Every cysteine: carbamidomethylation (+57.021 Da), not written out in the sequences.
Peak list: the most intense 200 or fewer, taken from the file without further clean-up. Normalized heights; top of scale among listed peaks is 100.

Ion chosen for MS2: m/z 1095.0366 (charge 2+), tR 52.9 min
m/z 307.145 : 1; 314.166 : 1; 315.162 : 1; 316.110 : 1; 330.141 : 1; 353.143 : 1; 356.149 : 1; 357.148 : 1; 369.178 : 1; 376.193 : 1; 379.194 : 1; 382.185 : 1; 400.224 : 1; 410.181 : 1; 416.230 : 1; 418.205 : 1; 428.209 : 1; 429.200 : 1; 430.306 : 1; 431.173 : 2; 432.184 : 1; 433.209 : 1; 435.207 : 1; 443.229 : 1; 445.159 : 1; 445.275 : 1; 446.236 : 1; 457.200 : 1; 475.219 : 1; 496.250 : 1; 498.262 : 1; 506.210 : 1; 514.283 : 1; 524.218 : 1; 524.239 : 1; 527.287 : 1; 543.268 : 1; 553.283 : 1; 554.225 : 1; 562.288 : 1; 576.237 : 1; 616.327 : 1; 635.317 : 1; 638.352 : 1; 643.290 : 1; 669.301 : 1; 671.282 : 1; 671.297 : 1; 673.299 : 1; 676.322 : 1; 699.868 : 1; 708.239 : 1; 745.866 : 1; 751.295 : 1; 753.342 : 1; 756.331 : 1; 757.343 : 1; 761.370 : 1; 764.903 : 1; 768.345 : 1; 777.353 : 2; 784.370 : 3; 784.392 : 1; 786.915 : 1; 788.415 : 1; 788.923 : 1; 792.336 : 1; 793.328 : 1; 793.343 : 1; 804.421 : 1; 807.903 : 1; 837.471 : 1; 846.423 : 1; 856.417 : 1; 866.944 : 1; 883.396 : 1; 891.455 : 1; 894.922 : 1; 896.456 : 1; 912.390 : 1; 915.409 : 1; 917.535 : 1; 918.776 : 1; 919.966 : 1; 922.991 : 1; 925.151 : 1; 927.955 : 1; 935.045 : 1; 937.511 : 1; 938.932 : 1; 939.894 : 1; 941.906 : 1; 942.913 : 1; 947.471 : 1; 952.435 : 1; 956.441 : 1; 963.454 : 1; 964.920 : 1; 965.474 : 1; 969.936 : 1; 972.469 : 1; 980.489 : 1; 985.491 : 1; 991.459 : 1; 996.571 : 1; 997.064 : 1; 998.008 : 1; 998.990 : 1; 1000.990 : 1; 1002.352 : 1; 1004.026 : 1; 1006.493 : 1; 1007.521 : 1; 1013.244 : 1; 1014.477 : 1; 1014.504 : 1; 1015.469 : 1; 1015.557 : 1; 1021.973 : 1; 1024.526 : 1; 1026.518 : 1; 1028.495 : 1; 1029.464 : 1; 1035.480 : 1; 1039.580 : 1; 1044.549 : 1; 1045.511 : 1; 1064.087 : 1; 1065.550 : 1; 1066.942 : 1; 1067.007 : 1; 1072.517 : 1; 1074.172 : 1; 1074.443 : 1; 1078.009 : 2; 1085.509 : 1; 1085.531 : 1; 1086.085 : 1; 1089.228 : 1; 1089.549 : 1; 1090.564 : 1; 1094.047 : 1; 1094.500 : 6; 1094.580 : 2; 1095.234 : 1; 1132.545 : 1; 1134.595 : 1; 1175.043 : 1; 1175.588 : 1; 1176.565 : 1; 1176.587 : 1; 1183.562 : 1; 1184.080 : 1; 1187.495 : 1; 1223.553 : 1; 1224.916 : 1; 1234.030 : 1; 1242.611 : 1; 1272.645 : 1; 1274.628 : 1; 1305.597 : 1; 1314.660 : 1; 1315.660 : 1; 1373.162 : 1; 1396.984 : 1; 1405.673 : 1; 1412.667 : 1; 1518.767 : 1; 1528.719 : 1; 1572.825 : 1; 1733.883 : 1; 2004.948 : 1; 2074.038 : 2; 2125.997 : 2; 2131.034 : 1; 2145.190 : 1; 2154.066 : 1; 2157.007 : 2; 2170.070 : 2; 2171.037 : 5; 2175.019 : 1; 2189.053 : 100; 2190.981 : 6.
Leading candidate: GHSQNFLMVLDGISEEDAVK
Estimated probability: 0.90
Other possibilities: nothing close
Elemental formula: C94H149N25O33S | Calculated mass: 2188.0470 Da | Mass error: +5.3 ppm | Matched intensity: 53% | Bond coverage: 10 of 19 | Observed mass: 2188.059 Da
Identified fragments: 410.181 -> b4, 506.210 -> b5-H2O, 524.218 -> b5, 543.268 -> y5-H2O, 643.290 -> a6, 671.282 -> b6, 673.299 -> y6-NH3, 777.353 -> y7, 784.370 -> b7, 915.409 -> b8, 947.471 -> y9, 998.008 -> y18^2+, 1014.477 -> b9, 1021.973 -> b19^2+, 1175.588 -> y11, 1176.587 -> y11 iso1, 1242.611 -> b11, 1274.628 -> y12, 1405.673 -> y13, 1412.667 -> b13, 1518.767 -> y14, 2189.053 -> prec

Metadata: Sample organism: Chryseobacterium nematophagum. The sample: material: culture supernatant (secreted proteins); time: overnight culture; extract: TCA precipitation. The digesting enzyme was trypsin. Spectrometer: timsTOF HT.